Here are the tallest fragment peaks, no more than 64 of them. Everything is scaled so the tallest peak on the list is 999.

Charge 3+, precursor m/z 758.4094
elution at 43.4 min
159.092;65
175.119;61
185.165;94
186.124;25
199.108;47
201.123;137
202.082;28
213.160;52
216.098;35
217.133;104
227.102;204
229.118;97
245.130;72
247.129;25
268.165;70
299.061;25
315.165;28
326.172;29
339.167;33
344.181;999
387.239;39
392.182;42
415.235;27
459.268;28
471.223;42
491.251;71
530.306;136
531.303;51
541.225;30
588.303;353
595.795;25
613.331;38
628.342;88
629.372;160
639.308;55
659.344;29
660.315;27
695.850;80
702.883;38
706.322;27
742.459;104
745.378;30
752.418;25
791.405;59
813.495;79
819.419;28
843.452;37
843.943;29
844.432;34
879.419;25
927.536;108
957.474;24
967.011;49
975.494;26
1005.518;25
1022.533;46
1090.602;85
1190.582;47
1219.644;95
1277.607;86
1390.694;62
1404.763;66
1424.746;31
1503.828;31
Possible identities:
1. VLQTEQAVK[Carbamidomethyl]EYNALVAQGVR - 0.90
Modifications: carbamidomethylation on K9
Formula: C99H165N29O32
Calculated mass: 2272.2175 Da
Mass error: -4.9 ppm
Backbone bonds with an ion: 13 of 19
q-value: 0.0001
From protein: Mth938 domain-containing protein (AAMDC, Q9H7C9)
Protein positions: 94-113
Protein's organism: Homo sapiens
Order taken from the database: V1-L2, T4-A7, Q17-V19
Fragment annotation:
175.119 → y1
459.268 → y4
530.306 → y5
629.372 → y6
742.459 → y7
813.495 → y8
927.536 → y9
1090.602 → y10
1219.644 → y11
1404.763 → y12
702.883 → y12²⁺
1503.828 → y13
752.418 → y13²⁺
967.011 → y17²⁺
213.160 → b2
843.452 → y15-NH3²⁺
1022.533 → y18-NH3²⁺
185.165 → a2

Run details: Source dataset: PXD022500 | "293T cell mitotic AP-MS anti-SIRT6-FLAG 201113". The sample comes from Homo sapiens. The sample: strain: HEK293T; material: cells; treatment: paclitaxel (mitotic arrest); time: mitosis; medium: DMEM with 10% fetal bovine serum; extract: anti-FLAG immunoprecipitation, in-gel digest. Enzyme used for proteolysis: trypsin. The instrument was Q Exactive HF, and the fragmentation method was HCD.